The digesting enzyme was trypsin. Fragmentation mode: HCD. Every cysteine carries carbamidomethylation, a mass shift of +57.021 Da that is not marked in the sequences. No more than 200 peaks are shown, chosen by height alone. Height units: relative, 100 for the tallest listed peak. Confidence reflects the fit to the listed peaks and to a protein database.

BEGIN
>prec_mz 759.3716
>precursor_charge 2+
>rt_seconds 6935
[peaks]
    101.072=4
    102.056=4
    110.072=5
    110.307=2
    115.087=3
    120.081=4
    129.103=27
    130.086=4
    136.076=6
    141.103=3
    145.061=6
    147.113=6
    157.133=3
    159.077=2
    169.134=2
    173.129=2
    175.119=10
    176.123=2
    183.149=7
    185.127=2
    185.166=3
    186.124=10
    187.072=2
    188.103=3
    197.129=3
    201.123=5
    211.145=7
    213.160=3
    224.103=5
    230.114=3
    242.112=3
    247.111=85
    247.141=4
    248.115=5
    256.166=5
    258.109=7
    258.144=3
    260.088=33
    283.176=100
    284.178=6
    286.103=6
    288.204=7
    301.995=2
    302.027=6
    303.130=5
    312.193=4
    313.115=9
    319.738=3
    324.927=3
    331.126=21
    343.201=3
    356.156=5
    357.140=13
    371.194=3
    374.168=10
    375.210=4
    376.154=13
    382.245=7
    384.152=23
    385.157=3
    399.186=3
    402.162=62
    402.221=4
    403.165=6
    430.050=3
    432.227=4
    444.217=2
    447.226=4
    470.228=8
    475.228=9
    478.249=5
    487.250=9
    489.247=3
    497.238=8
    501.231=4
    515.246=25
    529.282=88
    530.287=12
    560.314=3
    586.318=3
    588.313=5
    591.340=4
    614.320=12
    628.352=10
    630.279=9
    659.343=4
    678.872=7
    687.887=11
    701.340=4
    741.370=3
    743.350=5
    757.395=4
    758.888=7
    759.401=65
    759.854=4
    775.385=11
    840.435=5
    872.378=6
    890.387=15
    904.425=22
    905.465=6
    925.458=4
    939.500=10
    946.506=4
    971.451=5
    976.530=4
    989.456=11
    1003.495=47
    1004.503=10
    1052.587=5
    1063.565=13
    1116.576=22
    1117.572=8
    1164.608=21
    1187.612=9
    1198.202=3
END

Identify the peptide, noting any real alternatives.
- SGDAAIVEM(ox)VPGKPM | 99%

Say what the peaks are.
| m/z | ion |
|---|---|
| 283.176 | int(PGK) |
| 529.282 | y5 |
| 247.111 | y2 |
| 402.162 | b5 |
| 1003.495 | y9 |
| 260.088 | b3 |
| 515.246 | b6 |
| 384.152 | b5-H2O |
| 1116.576 | y10 |
| 904.425 | y8 |
| 331.126 | b4 |
| 890.387 | b9 |
| 376.154 | int(VEM(ox)) |
| 614.320 | b7 |
| 530.287 | y5 iso1 |
| 989.456 | b10 |
| 775.385 | y7 |
| 628.352 | y6 |
| 939.500 | y9-CH4SO |
| 186.124 | int(GK) |
| 374.168 | a5 |
| 1004.503 | y9 iso1 |
| 1187.612 | y11 |
| 313.115 | b4-H2O |
| 487.250 | a6 |
| 1117.572 | y10 iso1 |
| 497.238 | b6-H2O |
| 382.245 | int(VPGK) |
| 258.109 | int(DAA) |
| 403.165 | b5 iso1 |
| 872.378 | b9-H2O |
| 145.061 | b2 |
| 284.178 | int(PGK) iso1 |
| 1052.587 | y10-CH4SO |
| 303.130 | a4 |
| 743.350 | b8 |
| 971.451 | b10-H2O |
| 840.435 | y8-CH4SO |
| 248.115 | y2 iso1 |
| 256.166 | int(AAI) |
| 432.227 | y4 |
| 925.458 | b10-CH4SO |
| 375.210 | y3 |
| 102.056 | immonium E |
| 385.157 | b5-H2O iso1 |
| 213.160 | int(IV) |
| 586.318 | a7 |
| 185.166 | int(IV-CO) |
| 157.133 | int(AI-CO) |
| 371.194 | int(DAAI) |
| 197.129 | int(VP) |
| 159.077 | int(DA-CO) |
| 185.127 | int(AI) |
| 169.134 | int(VP-CO) |
| 187.072 | int(DA) |

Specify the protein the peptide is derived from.
Elongation factor 1-alpha 2 (EEF1A2, Q05639), residues 396 to 410.